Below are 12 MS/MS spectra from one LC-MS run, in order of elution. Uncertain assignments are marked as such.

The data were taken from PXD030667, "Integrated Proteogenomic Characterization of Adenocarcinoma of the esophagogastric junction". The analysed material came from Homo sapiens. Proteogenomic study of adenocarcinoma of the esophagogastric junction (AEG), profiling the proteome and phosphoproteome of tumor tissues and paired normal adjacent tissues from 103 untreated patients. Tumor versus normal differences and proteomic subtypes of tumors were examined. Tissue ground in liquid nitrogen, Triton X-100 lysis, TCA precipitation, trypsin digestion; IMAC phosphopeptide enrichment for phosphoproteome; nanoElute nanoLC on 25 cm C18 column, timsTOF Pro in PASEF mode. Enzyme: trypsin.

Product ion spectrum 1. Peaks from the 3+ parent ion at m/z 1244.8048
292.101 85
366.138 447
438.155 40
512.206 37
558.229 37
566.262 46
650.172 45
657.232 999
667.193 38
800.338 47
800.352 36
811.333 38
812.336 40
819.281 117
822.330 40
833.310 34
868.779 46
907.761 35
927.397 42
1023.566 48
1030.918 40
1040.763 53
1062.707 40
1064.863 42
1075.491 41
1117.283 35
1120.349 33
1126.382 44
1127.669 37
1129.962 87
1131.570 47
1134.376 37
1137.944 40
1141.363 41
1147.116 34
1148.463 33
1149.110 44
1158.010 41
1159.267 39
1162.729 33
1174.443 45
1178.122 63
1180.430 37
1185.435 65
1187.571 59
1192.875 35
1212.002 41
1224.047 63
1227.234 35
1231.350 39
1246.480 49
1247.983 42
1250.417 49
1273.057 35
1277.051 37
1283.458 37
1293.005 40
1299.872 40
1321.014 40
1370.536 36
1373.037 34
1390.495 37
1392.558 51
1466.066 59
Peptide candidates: no confident match

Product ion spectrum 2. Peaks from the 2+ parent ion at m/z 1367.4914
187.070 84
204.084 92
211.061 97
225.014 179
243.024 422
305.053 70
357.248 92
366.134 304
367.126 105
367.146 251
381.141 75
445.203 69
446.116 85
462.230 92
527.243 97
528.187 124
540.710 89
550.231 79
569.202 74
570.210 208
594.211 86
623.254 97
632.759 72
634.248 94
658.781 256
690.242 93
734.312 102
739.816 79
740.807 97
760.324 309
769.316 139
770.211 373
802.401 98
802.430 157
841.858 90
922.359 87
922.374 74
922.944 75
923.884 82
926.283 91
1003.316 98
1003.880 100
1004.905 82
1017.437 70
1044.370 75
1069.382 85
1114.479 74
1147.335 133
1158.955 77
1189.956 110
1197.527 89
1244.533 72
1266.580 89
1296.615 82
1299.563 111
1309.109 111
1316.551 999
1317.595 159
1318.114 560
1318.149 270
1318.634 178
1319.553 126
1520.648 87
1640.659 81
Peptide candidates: no reliable match

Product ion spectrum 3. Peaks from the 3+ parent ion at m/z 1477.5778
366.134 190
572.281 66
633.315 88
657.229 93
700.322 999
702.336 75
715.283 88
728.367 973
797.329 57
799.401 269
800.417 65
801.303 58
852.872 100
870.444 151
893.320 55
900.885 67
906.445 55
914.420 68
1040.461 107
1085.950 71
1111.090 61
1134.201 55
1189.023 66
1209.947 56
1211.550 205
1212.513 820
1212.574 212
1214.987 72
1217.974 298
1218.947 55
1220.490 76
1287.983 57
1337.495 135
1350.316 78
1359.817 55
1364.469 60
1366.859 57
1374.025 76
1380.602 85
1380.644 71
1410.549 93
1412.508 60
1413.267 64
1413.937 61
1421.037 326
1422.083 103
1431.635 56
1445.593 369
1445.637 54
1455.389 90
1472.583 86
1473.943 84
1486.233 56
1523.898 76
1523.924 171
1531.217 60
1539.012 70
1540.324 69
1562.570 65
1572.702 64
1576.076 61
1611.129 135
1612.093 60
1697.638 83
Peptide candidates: unidentified

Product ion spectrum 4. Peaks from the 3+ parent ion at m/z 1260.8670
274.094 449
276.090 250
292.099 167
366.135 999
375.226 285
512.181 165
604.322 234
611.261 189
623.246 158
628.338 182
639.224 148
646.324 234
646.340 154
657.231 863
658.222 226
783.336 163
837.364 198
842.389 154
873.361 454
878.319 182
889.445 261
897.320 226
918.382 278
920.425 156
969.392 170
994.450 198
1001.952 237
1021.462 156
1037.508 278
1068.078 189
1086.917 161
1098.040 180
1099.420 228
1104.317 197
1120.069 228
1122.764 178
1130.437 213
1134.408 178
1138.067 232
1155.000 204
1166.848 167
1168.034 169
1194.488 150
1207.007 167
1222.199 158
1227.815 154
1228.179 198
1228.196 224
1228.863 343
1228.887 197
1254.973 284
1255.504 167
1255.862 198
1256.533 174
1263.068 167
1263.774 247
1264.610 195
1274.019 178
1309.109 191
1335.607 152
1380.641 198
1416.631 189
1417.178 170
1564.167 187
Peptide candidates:
1. KS[Phospho]FEQPSSEASVEDSNQADVKSDEETDDGVDDLK - doubtful
2. KSFEQPS[Phospho]SEASVEDSNQADVKSDEETDDGVDDLK - doubtful
3. KSFEQPSS[Phospho]EASVEDSNQADVKSDEETDDGVDDLK - doubtful
4. KSFEQPSSEAS[Phospho]VEDSNQADVKSDEETDDGVDDLK - doubtful
The site of the modification is ambiguous.
Fragment annotation for the leading candidate: 375.226 [y3]; 646.340 [y6]; 783.336 [y14²⁺]; 628.338 [y6-H2O]; 1207.007 [b22-H2O²⁺]; 1228.196 [prec-H3PO4³⁺]

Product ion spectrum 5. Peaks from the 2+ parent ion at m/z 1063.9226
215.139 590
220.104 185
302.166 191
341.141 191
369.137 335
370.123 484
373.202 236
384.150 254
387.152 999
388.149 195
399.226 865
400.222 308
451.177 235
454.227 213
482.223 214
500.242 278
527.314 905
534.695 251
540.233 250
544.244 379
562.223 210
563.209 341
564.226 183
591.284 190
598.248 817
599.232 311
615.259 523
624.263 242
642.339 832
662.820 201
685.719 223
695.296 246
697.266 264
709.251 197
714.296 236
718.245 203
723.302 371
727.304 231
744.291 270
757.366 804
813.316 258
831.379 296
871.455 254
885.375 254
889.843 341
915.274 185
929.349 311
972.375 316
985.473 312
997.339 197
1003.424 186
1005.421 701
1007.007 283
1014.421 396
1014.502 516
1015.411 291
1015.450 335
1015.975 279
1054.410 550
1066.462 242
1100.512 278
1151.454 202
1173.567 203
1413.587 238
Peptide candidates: none found

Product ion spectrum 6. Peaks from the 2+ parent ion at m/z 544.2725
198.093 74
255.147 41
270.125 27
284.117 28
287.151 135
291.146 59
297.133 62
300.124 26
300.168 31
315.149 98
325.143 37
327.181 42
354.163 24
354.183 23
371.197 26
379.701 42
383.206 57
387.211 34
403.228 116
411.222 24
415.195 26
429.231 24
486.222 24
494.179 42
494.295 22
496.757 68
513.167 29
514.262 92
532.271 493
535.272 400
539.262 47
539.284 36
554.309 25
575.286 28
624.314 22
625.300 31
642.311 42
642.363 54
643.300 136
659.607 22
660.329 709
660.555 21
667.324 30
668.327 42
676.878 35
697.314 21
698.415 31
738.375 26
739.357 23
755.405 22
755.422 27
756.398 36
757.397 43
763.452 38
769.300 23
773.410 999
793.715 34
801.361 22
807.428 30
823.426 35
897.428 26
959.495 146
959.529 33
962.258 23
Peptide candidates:
1. QWLQEIDR - fairly confident
Mass error: -14.1 ppm; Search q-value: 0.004
Fragment annotation: 403.228 [y3]; 532.271 [y4]; 660.329 [y5]; 773.410 [y6]; 387.211 [y6²⁺]; 959.495 [y7]; 315.149 [b2]; 514.262 [y4-H2O]; 642.311 [y5-H2O]; 643.300 [y5-NH3]; 755.405 [y6-H2O]; 756.398 [y6-NH3]; 297.133 [b2-H2O]; 539.262 [b4-NH3]; 667.324 [b5-H2O]; 287.151 [a2]; 535.272 [prec-H2O²⁺]; 300.168 [WL internal]

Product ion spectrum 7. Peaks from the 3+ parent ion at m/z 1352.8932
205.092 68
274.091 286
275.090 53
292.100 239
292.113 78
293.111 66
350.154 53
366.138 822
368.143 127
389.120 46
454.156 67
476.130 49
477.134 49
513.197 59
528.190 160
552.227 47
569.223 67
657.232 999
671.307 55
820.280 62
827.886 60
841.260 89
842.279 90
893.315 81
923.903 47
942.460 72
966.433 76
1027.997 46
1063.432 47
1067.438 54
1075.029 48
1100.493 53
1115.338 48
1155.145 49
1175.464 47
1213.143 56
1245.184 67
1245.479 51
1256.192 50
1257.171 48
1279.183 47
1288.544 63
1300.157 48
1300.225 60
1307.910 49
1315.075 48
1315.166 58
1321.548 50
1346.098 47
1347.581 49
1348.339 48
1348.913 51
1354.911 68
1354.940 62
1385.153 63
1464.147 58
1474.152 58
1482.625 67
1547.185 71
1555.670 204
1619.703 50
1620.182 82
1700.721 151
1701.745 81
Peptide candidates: unidentified

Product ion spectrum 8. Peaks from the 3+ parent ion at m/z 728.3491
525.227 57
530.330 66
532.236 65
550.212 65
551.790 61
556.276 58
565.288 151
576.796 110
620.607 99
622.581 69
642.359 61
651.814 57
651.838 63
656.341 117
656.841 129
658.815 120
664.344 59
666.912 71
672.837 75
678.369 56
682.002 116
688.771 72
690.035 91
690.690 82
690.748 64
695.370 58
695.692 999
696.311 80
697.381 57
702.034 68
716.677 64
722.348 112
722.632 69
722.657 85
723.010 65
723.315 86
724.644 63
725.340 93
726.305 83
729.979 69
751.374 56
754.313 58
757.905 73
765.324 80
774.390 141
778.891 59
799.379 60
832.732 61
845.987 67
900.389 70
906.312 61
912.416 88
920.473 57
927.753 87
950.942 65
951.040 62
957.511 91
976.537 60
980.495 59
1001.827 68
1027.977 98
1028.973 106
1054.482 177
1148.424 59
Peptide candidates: not identified

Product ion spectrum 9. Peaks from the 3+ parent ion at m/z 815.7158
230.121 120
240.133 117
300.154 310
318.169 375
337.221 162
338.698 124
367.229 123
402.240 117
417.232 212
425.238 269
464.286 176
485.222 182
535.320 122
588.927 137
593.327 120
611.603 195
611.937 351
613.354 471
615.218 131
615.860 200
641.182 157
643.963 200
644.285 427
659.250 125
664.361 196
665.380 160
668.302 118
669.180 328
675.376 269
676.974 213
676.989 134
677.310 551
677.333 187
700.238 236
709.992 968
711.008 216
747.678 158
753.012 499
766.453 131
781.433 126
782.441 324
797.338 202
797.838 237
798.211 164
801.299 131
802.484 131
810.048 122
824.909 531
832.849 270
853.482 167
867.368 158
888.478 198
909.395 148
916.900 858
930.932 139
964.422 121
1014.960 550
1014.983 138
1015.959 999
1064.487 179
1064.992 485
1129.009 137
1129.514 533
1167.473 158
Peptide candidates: no reliable match

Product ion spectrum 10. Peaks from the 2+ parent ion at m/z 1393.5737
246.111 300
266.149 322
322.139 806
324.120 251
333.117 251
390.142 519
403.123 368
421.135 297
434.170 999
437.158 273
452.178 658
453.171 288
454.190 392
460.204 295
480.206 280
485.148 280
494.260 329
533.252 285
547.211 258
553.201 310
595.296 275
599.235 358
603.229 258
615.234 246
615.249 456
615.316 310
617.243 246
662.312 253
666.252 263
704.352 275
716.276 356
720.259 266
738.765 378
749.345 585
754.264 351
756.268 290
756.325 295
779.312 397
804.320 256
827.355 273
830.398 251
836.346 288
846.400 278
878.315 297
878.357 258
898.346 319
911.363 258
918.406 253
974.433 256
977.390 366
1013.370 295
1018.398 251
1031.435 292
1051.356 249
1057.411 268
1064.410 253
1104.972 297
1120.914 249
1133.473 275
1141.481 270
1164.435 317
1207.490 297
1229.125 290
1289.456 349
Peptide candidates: no confident match

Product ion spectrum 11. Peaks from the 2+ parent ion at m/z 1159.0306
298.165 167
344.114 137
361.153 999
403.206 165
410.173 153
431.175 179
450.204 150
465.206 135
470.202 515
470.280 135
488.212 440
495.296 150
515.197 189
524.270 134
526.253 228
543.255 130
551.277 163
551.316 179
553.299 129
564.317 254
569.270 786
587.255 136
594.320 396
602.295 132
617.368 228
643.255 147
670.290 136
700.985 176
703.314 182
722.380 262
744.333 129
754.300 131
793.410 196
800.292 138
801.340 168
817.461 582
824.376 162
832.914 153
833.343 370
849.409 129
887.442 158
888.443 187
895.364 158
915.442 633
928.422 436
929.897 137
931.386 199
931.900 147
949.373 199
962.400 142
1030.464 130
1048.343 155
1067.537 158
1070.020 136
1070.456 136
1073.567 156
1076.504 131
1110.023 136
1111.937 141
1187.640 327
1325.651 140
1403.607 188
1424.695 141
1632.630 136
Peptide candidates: no confident match

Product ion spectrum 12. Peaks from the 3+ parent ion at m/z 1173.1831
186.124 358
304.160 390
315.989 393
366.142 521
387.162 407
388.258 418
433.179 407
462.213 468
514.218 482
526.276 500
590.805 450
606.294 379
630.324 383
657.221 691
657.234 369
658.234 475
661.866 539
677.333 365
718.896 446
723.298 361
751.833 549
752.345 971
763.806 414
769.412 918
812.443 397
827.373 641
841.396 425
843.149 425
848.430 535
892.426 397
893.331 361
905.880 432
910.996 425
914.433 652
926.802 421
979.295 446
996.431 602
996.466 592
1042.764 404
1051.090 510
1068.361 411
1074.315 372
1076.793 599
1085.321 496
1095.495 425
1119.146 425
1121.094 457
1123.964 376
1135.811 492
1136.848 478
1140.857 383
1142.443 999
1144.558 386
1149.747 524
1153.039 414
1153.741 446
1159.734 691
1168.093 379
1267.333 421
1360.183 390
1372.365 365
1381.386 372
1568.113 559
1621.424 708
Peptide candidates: unassigned